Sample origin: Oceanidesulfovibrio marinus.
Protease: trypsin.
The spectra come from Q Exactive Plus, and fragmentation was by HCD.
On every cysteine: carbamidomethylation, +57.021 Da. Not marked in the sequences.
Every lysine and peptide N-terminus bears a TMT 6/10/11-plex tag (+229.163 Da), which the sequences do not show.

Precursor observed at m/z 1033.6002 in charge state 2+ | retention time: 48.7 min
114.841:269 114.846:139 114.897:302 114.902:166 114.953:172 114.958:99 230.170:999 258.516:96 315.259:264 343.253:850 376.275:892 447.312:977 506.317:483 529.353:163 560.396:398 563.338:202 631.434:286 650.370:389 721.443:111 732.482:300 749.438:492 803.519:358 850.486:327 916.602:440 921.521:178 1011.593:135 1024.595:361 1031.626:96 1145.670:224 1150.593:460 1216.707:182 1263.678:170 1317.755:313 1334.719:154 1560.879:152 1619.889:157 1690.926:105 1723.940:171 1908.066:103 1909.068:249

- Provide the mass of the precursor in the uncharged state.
  Taking the proton mass 1.00728 off the m/z and then multiplying by 2 gives 2065.186 Da.

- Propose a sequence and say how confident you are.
  LYGSVTANDIATAIAK (99%)

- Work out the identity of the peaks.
  cleaved tag at 230.170, y2 at 447.312, y1 at 376.275, b1 at 343.253, b5 at 749.438, b2 at 506.317, b9 at 1150.593, y7 at 916.602, y3 at 560.396, b4 at 650.370, prec-H2O++ at 1024.595, y6 at 803.519, b6 at 850.486, y11 at 1317.755, y5 at 732.482, y4 at 631.434, a1 at 315.259, y9 at 1145.670, b3 at 563.338, y10 at 1216.707, b7 at 921.521, y15 at 1723.940, b10 at 1263.678, b14 at 1619.889, b11 at 1334.719, y14 at 1560.879, a5 at 721.443, b15 at 1690.926, y8 at 1031.626

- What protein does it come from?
  Large ribosomal subunit protein bL9 (rplI, A0ABX6NK14), residues 89 to 104.